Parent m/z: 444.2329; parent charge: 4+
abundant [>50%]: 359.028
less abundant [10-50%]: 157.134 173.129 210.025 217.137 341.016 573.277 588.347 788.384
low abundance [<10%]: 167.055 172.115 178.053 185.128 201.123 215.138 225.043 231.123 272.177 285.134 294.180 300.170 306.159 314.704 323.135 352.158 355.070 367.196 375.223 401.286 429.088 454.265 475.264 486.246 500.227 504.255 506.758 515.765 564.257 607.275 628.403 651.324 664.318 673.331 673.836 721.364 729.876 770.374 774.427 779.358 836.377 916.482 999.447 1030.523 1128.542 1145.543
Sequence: LAMLSIN[Deamidated]NKHFHGYK 98%
PTMs: deamidation on N7 | Chemical formula: C81H124N22O21S | Monoisotopic mass: 1772.9032 Da | Error: -0.4 ppm | Share of listed intensity explained: 26%
Identified fragments: 367.196: y3, 504.255: y4, 651.324: y5, 788.384: y6, 916.482: y7, 306.159: y7+++, 1030.523: y8, 515.765: y8++, 1145.543: y9, 573.277: y9++, 673.331: y11++, 729.876: y12++, 185.128: b2, 486.246: y4-H2O, 721.364: y12-NH3++, 157.134: a2, 673.836: y11++ isotope

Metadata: This sample is of Salmo salar origin. Experimental condition: material: blood plasma. Proteins were subjected to digestion with trypsin. The mass spectrometer used for acquisition was Q Exactive.